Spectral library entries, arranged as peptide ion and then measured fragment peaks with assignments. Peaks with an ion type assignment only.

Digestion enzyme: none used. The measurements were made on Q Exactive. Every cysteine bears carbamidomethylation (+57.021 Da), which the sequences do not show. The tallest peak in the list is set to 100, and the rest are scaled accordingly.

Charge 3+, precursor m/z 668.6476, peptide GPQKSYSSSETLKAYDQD
```text
(155.082,31) b2+
(244.093,100) y2-H2O+
(262.103,35) y2+
(283.140,14) b3+
(350.135,15) internal AYD
(360.104,53) y3-NH3+
(363.203,23) internal KAY
(411.235,39) b4+
(414.271,32) internal TLKA
(478.230,64) internal KAYD
(498.267,37) b5+
(661.333,25) b6+
(723.865,14) b14-H2O++
(732.870,36) b14++
(739.326,37) y6+
(748.361,46) b7+
(835.393,49) b8+
(852.408,38) y7+
(871.915,46) b16++
(922.431,26) b9+
(936.432,33) y8-NH3+
(953.455,25) y8+
(1051.467,14) b10+
(1134.503,26) b11-H2O+
(1152.518,14) b11+
(1265.602,49) b12+
```
Match probability: 0.99

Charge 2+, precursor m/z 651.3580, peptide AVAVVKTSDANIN
```text
(143.118,100) a2+
(171.113,92) b2+
(228.135,5) y2-H2O+
(228.171,4) internal VK
(242.150,99) b3+
(246.145,30) y2+
(270.182,13) internal VAV
(301.114,5) internal DAN
(313.223,34) a4+
(341.219,74) b4+
(412.292,4) a5+
(414.199,5) y4-NH3+
(440.288,17) b5+
(585.328,5) b12++
(669.431,14) b7+
(845.401,18) y8-NH3+
(862.428,12) y8+
(871.488,15) b9+
(942.524,24) b10+
(944.469,20) y9-NH3+
(961.495,8) y9+
(1038.556,16) b11-H2O+
(1043.544,6) y10-NH3+
(1056.570,90) b11+
(1060.562,5) y10+
(1114.578,7) y11-NH3+
(1131.600,17) y11+
```
Match probability: 0.99